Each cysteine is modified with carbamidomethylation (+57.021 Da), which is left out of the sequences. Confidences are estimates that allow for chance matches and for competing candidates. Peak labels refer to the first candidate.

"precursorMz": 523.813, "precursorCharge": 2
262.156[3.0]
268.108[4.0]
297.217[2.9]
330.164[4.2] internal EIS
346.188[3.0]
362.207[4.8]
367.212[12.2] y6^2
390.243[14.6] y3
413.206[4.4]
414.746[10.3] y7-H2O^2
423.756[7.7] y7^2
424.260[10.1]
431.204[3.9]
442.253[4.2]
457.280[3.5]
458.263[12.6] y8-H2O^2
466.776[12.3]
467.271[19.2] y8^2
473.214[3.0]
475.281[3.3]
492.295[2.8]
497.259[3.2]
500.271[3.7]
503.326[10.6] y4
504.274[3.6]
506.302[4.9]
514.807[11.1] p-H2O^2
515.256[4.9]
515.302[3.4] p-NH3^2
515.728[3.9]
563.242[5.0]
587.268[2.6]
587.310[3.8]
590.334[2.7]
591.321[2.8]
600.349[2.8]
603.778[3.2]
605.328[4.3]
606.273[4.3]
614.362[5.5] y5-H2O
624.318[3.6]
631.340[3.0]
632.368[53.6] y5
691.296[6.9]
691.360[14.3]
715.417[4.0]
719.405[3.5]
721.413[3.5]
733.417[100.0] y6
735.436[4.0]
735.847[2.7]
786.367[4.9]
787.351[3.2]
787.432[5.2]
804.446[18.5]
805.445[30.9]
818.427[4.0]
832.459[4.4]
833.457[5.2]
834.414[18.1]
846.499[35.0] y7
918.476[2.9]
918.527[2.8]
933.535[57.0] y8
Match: ISLTEISRK (0.99)
Chemical formula: C45H83N13O15 | Matched intensity: 57% | Cleavages seen: 6 of 8

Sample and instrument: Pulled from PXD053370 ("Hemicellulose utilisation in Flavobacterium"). Species sampled: Flavobacterium sp. F52. Digestion of the proteins employed trypsin. Acquisition instrument: Orbitrap Fusion.